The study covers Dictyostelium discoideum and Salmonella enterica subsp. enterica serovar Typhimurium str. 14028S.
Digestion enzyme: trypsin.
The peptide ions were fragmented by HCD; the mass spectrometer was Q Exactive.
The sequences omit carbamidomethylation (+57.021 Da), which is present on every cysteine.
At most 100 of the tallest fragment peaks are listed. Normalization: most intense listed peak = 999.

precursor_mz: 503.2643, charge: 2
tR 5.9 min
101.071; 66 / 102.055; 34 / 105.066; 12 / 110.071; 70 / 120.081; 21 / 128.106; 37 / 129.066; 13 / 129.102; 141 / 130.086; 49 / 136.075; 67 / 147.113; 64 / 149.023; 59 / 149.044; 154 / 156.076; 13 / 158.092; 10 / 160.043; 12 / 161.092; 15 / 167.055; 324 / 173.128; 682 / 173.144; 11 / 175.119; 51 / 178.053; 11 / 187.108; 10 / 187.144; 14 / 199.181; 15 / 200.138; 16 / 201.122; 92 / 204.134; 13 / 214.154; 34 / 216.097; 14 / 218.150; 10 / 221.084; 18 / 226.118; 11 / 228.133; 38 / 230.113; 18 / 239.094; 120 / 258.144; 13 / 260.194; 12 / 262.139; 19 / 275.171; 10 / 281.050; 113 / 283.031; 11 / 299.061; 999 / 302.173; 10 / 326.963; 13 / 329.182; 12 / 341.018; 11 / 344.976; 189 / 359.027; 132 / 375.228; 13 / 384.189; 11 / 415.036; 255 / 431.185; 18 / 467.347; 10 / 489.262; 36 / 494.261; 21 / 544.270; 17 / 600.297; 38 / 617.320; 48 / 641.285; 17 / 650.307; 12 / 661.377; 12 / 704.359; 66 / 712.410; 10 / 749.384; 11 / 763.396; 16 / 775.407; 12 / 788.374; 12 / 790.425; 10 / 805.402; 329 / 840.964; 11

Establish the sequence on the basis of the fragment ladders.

Neutral precursor mass: 1004.514 Da, from m/z 503.2643 at charge 2+.

y ions read from the C-terminal end; the starting point is water plus a proton (19.018):
y1 147.113: +128.095 = K
y2 262.139: +115.026 = D
y3 375.228: +113.089 = L/I
y4 489.262: +114.034 = N
y5 617.320: +128.058 = Q
y6 704.359: +87.039 = S
y7 805.402: +101.043 = T
Delta (MH+ - last y): 200.12 = a gap that may be L/I + S, or T + V (this step gives no order)

b ions, from the N-terminus, starting at a proton (1.007):
b2 201.122: +200.115 = a gap that may be L/I + S, or T + V (this step gives no order)
b3 302.173: +101.051 = T

So far the sequence reads <200.115>TSQNLDK, with masses in place of the unread parts. Each L may be isoleucine.

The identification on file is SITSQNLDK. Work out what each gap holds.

SI weighs 200.116, for the gap of 200.115.
Calculated mass 1004.514 Da; observed 1004.514 Da.

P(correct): 0.99
Interpreted peaks: 101.071 [Imm-Q] | 129.102 [y1-H2O] | 130.086 [y1-NH3] | 147.113 [y1] | 173.128 [a2] | 201.122 [b2] | 262.139 [y2] | 302.173 [b3] | 375.228 [y3] | 431.185 [int(TSQN)] | 489.262 [y4] | 494.261 [p-H2O^2] | 600.297 [y5-NH3] | 617.320 [y5] | 704.359 [y6] | 788.374 [y7-NH3] | 805.402 [y7]